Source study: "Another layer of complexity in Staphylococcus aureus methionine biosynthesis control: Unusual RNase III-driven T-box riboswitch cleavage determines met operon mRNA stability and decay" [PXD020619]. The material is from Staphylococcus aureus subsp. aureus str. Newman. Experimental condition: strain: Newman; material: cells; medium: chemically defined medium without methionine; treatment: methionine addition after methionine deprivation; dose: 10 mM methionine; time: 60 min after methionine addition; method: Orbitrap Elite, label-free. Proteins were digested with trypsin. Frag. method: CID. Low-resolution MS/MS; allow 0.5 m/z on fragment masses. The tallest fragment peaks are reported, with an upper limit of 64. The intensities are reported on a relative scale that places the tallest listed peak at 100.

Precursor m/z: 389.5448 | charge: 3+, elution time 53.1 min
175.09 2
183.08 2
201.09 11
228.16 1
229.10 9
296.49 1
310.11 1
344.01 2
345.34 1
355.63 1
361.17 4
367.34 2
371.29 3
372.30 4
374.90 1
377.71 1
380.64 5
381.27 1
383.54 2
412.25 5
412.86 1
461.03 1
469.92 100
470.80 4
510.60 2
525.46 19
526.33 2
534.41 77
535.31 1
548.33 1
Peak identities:
- 201.09: a2
- 229.10: b2 or b4^2
- 412.25: y6^2
- 469.92: y7^2
- 525.46: y8-H2O^2
- 534.41: y8^2
Sequence: VEDLYRPFK
Estimated confidence: 0.99
Other candidates: none
Theoretical neutral mass: 1165.6132 Da
Mass error: -0.5 ppm
Explained intensity: 82%
Backbone bonds with an ion: 3 of 8
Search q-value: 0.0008
From protein: S1 RNA binding domain protein (NWMN_1969, A0A0H3KHW5)
Location: 99-107
Species: Staphylococcus aureus
Neutral mass: 1165.613 Da